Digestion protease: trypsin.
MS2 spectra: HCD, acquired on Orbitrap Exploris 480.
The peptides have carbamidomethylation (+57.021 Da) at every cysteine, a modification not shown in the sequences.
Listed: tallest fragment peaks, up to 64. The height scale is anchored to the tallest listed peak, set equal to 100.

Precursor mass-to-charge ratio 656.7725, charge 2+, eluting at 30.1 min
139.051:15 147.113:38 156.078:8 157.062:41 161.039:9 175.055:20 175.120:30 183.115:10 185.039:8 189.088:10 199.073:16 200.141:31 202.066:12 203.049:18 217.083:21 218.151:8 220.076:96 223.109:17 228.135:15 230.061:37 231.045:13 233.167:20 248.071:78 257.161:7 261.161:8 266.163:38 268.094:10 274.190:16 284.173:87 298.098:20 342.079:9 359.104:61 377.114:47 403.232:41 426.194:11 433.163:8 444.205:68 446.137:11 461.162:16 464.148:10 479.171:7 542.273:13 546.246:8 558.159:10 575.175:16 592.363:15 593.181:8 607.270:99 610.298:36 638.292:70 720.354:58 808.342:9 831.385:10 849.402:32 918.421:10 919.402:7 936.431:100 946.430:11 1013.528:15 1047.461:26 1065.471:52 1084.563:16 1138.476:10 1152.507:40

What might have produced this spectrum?
CSESEIYCHK
Reliability: almost certain, 99%

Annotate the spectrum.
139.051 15 unknown
147.113 38 y1
156.078 8 unknown
157.062 41 unknown
161.039 9 unknown
175.055 20 unknown
175.120 30 unknown
183.115 10 unknown
185.039 8 unknown
189.088 10 internal-SE-CO
199.073 16 internal-SE-H2O
200.141 31 unknown
202.066 12 unknown
203.049 18 unknown
217.083 21 internal-SE
218.151 8 unknown
220.076 96 a2
223.109 17 unknown
228.135 15 unknown
230.061 37 b2-H2O
231.045 13 unknown
233.167 20 unknown
248.071 78 b2
257.161 7 unknown
261.161 8 unknown
266.163 38 y2-H2O
268.094 10 unknown
274.190 16 unknown
284.173 87 y2
298.098 20 internal-CH
342.079 9 unknown
359.104 61 b3-H2O
377.114 47 b3
403.232 41 unknown
426.194 11 y3-H2O
433.163 8 unknown
444.205 68 y3
446.137 11 b4-H2O
461.162 16 internal-YCH
464.148 10 b4
479.171 7 unknown
542.273 13 unknown
546.246 8 unknown
558.159 10 unknown
575.175 16 b5-H2O
592.363 15 unknown
593.181 8 unknown
607.270 99 y4
610.298 36 unknown
638.292 70 unknown
720.354 58 y5
808.342 9 unknown
831.385 10 y6-H2O
849.402 32 y6
918.421 10 y7-H2O
919.402 7 y7-NH3
936.431 100 y7
946.430 11 unknown
1013.528 15 unknown
1047.461 26 y8-H2O
1065.471 52 y8
1084.563 16 unknown
1138.476 10 unknown
1152.507 40 y9

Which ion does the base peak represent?
The peak at m/z 936.431 is the ion y7, which here means the last 7 residues (SEIYCHK), charge 1+.

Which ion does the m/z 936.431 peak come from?
The peak at m/z 936.431 belongs to y7, i.e. the last 7 residues (SEIYCHK), charge 1+.

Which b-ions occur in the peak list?
b2, b3 and b4.

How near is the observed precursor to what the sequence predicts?
The calculated m/z equals 656.7685; accordingly, the error equals +6.1 ppm.